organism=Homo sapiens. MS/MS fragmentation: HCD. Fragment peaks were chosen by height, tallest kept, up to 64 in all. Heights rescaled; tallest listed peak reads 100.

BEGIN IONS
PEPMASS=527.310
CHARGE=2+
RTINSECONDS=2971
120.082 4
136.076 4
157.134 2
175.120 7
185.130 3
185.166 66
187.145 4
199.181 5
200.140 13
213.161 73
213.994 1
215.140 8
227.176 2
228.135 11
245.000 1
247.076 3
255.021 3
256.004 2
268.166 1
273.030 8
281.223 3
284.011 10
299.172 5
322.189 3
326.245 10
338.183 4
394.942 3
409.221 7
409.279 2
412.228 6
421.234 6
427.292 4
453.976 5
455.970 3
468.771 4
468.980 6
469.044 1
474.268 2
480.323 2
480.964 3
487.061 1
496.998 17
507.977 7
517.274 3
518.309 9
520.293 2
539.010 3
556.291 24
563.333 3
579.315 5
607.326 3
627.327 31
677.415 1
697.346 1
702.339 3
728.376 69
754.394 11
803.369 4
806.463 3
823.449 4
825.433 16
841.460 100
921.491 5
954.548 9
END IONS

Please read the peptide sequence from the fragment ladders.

Precursor record: m/z 527.310 | charge 2+ | neutral mass 1052.605 Da.

For the y series, read from the C-terminus and start from water plus a proton (19.018):
y1 175.120: +156.102 = R
y2 338.183: +163.063 = Y
y3 409.221: +71.038 = A
y4 556.291: +147.070 = F
y5 627.327: +71.036 = A
y6 728.376: +101.049 = T
y7 841.460: +113.084 = L/I
y8 954.548: +113.088 = L/I
Delta (MH+ - last y): 99.06 = V

The b ions, taken from the N-terminus, build up from a proton (1.007):
b2 213.161: +212.154 = possibly L/I + V
b3 326.245: +113.084 = L/I
b4 427.292: +101.047 = T

Sequence matched: VLLTAFAYR (theoretical mass 1052.602 Da). Telling L from I takes more than these masses.

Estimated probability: 99%
Peak assignments: 175.120 -> y1; 338.183 -> y2; 409.221 -> y3; 556.291 -> y4; 627.327 -> y5; 728.376 -> y6; 841.460 -> y7; 421.234 -> y7++; 954.548 -> y8; 213.161 -> b2; 326.245 -> b3; 427.292 -> b4; 823.449 -> y7-H2O; 412.228 -> y7-H2O++; 468.771 -> y8-H2O++; 409.279 -> b4-H2O; 480.323 -> b5-H2O; 185.166 -> a2; 518.309 -> p-H2O++; 187.145 -> int. LT-CO; 199.181 -> int. LL-CO; 215.140 -> int. LT; 227.176 -> int. LL; 120.082 -> imm(F); 136.076 -> imm(Y)